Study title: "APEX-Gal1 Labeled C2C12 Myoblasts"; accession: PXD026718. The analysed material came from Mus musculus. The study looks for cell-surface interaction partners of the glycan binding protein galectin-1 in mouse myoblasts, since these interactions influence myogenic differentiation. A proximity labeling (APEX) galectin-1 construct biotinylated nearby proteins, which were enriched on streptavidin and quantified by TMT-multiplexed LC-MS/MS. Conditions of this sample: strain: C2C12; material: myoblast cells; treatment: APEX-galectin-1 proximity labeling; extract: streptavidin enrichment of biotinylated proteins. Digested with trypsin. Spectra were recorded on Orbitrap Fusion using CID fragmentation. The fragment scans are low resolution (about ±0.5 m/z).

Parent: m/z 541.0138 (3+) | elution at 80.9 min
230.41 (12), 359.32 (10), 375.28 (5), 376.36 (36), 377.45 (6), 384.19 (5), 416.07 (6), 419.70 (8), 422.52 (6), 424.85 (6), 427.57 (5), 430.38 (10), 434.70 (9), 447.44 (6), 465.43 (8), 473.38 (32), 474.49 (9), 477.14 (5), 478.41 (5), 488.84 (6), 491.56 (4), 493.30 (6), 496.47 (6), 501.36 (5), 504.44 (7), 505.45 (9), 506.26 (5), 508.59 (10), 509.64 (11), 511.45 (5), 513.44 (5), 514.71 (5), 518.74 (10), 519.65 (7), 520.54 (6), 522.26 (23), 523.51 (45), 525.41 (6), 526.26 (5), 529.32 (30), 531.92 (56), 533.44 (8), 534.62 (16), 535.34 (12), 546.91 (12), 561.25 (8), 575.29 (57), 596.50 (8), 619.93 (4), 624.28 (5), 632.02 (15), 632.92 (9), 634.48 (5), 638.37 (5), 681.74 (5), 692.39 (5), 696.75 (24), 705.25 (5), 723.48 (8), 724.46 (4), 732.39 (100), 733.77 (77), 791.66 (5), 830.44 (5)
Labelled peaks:
y1 376.36
y2 473.38
y4++ 465.43
y5++ 546.91
y6++ 596.50
y7++ 632.02
b1 359.32
b2 430.38
b3 529.32
b4 692.39
b5 791.66
b6++ 575.29
a3 501.36
prec-H2O+++ 535.34
y1 13C 377.45
y2 13C 474.49
Interpretation: (+229.16)-EAVYVK(+229.16)PK(+229.16)
Est. probability: 0.99
Not ruled out: none close
Mods: a TMT 6/10/11-plex tag on the N-terminus, a TMT 6/10/11-plex tag on K6 and a TMT 6/10/11-plex tag on K8
Formula: C68[13C]12H132N13[15N]3O18
Calculated mass: 1620.0219 Da
Error: -1.4 ppm
Matched intensity: 30%
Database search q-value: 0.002
Species: Mus musculus
Observed mass: 1620.020 Da